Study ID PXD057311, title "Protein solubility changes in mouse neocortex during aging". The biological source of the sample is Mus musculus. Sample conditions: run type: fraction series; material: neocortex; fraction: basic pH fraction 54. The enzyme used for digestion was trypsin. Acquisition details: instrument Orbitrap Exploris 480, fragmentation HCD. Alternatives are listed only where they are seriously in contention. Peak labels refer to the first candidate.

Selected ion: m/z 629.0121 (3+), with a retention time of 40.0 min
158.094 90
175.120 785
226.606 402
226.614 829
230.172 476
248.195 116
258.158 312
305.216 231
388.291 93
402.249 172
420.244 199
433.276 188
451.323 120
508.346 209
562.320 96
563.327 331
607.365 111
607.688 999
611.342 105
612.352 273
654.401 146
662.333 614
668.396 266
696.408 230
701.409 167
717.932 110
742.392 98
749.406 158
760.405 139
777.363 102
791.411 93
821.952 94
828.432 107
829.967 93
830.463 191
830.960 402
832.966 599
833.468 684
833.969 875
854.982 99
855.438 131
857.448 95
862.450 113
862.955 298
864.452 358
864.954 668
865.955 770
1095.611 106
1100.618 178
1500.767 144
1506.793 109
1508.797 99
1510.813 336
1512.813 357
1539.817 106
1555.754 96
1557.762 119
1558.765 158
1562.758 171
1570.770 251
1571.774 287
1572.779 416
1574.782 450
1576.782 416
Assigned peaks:
ion	m/z
y1-NH3	158.094
y1	175.120
cleaved tag	305.216
y3	402.249
b1	433.276
b2	562.320
b5++	612.352
y5	662.333
b7++	742.392
y6	777.363
What it could be: {"[TMTpro]-QENK[TMTpro]DMENLR": 0.90}
Mods: a TMTpro tag on the N-terminus and a TMTpro tag on K4; Intensity explained: 15%; Protein match: Kinectin (Ktn1, Q61595); Residues: 1170-1179; Residues whose order the peaks leave open: N3-K4, M6-E7, N8-L9